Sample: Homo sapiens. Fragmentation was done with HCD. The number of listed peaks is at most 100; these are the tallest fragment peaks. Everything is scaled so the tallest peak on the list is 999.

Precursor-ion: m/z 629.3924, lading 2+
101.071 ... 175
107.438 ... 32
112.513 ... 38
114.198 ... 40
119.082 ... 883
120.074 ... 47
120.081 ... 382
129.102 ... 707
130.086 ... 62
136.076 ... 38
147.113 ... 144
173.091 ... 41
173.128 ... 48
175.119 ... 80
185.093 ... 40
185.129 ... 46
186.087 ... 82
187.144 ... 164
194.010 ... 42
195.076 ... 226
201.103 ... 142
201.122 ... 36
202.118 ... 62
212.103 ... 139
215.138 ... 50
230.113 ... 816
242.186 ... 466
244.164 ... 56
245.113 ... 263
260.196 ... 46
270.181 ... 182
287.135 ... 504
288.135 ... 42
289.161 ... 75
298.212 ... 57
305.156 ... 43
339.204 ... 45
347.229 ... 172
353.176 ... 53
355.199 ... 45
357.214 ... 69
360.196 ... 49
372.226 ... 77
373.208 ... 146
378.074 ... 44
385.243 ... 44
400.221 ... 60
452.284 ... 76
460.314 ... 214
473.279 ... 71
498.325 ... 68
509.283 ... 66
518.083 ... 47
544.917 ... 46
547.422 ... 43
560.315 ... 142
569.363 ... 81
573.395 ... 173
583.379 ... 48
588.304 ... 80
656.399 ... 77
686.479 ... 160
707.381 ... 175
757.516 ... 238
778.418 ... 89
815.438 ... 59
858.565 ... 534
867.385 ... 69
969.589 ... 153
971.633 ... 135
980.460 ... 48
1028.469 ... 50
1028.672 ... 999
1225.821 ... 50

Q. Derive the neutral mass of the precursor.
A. The expression (m/z − 1.00728) × 2 evaluates to 1256.770 Da.

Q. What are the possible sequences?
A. TQGLTALLLSLK
Match confidence: confident, 99%
Also possible: none found

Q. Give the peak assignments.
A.
* 101.07 = immonium Q
* 129.10 = y1-18
* 130.09 = y1-17
* 147.11 = y1
* 173.09 = int TA
* 173.13 = int LS-28
* 185.13 = int AL
* 186.09 = int QG
* 187.14 = int LT-28
* 201.12 = int LS
* 202.12 = a2
* 212.10 = b2-18
* 215.14 = int LT
* 230.11 = b2
* 242.19 = y2-18
* 260.20 = y2
* 287.14 = b3
* 298.21 = int ALL
* 347.23 = y3
* 372.23 = a4
* 400.22 = b4
* 460.31 = y4
* 573.40 = y5
* 686.48 = y6
* 757.52 = y7
* 858.57 = y8
* 1028.67 = y10

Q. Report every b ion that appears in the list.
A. b2, b3 and b4.

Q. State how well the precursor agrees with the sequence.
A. The mass error is -0.1 ppm, as the calculated m/z is 629.3925.

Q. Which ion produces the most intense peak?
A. The ion observed at m/z 1028.672 is y10. It represents the last 10 residues (GLTALLLSLK), charge 1+.